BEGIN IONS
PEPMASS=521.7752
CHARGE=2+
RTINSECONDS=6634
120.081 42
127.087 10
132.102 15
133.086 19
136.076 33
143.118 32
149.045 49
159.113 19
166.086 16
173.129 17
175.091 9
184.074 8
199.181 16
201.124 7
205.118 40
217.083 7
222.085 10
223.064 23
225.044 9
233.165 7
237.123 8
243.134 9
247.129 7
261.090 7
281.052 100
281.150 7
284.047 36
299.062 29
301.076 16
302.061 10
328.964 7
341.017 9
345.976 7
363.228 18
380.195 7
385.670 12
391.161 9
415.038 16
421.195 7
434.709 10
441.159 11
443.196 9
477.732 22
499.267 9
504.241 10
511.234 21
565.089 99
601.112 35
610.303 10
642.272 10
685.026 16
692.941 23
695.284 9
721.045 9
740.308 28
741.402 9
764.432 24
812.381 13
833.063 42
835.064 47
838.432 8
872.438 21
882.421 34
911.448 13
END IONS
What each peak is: 132.102 = y1 +L, 499.267 = y4 +HMV, 741.402 = y6 +EL, 872.438 = y7 +M, 812.381 = b7, 911.448 = b8 +V, 143.118 = a2
Interpretation: GLMELHMVL [probable, 90%]
Modified residues: none
Elemental formula: C46H79N11O12S2
Theoretical neutral mass: 1041.5351 Da
Share of listed intensity explained: 9%
Protein: Stalled ribosome sensor GCN1 (GCN1, Q92616)
Protein positions: 1105-1113
Protein's organism: Homo sapiens
Precursor neutral mass: 1041.536 Da
Order not fixed by the main ion series: G1-L2, E4-L5, H6-M7

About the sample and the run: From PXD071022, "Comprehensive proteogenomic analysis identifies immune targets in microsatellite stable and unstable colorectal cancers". Sample source (organism): Homo sapiens. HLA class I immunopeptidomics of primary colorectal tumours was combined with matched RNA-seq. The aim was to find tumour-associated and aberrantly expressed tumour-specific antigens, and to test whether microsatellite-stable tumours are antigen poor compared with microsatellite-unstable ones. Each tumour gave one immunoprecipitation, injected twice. Sample details: material: primary tumor tissue (colon); clinical group: colorectal adenocarcinoma; extract: HLA class I peptides (W6/32 immunoprecipitation). The peptides were measured without protease digestion. The measurements were made on Orbitrap Ascend.